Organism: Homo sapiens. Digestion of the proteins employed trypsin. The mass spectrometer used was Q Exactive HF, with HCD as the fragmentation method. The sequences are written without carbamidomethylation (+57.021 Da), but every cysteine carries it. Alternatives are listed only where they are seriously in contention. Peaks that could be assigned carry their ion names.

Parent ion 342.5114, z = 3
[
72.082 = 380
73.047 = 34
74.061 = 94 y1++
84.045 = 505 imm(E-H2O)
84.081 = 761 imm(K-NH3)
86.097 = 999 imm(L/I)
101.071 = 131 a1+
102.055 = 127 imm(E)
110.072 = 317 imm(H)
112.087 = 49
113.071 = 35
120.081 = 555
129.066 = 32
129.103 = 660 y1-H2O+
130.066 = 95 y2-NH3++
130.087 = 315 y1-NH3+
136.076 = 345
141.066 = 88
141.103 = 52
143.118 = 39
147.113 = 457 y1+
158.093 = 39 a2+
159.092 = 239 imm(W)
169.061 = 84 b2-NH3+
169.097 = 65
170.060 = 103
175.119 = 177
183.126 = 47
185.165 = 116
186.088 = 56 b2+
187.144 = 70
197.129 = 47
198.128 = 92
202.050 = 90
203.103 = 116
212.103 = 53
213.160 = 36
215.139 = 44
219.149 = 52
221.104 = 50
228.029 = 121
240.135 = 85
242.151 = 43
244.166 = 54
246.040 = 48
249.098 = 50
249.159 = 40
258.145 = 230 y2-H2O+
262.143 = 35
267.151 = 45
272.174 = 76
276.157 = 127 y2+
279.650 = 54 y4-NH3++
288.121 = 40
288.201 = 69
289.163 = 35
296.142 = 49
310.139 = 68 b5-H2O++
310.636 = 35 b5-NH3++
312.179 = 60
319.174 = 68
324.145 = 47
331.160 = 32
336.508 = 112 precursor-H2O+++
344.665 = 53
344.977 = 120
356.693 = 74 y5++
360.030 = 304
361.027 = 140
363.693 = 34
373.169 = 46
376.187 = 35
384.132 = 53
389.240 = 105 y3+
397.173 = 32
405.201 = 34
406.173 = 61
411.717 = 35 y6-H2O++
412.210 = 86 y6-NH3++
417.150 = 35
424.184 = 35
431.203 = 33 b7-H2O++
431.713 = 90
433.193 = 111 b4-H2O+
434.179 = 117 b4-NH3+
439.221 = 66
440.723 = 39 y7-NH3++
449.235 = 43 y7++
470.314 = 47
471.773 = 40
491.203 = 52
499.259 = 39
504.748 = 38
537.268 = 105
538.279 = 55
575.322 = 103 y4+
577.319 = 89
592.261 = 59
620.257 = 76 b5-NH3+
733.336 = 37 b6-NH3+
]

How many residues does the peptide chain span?
It contains 8 residues.

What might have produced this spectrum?
QGQHWLEK
Match probability: 0.99
Close rivals: none

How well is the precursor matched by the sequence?
A theoretical m/z of 342.5103 puts the error at +3.3 ppm.